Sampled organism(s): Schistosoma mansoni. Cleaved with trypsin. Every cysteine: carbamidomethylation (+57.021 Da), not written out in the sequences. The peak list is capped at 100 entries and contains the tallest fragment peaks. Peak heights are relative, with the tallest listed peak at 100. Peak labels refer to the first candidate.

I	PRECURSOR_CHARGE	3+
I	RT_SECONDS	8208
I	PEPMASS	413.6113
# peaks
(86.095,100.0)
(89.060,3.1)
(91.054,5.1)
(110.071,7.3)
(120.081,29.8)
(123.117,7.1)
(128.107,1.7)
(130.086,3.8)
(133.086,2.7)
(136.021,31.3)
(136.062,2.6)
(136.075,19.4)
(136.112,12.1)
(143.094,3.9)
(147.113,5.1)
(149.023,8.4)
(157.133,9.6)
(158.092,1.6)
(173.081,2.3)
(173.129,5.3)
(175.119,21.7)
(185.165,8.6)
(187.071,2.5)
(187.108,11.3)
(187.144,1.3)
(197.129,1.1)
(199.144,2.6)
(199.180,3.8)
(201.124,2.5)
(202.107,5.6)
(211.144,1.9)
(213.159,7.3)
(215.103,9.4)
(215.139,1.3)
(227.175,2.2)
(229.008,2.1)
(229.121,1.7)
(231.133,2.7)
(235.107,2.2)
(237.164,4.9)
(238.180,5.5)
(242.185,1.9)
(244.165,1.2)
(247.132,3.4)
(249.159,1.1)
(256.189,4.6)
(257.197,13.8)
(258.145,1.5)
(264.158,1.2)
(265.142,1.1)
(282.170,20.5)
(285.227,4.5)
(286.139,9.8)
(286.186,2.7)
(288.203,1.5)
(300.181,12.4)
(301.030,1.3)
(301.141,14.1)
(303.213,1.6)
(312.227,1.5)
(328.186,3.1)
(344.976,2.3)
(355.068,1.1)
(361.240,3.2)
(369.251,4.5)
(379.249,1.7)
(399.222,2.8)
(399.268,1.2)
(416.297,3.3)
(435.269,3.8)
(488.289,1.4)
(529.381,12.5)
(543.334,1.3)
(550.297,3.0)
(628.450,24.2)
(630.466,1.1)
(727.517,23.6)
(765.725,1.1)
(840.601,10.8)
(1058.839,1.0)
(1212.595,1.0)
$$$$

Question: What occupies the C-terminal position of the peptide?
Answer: It is arginine (R).

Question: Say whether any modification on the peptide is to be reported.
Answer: No, there is none to report.

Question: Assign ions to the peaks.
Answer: {"immonium L/I": 86.095, "a(2)": 157.133, "y(1)-NH3": 158.092, "y(1)": 175.119, "internal ADV": 286.139, "y(2)-NH3": 286.186, "y(2)": 303.213, "internal VLV": 312.227, "internal DVL": 328.186, "b(4)": 399.222, "y(3)-NH3": 399.268, "y(3)": 416.297, "y(4)": 529.381, "y(5)": 628.450, "y(6)": 727.517, "y(7)": 840.601}

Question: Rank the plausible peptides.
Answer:
1. IADVLVVLLKR: 99%

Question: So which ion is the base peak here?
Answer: Peak m/z 86.095 -> immonium L/I: the immonium ion of leucine or isoleucine.

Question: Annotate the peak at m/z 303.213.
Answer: The ion y(2) gives the peak at m/z 303.213; it corresponds to the last 2 residues (KR), charge 1+.

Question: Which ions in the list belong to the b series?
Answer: b4.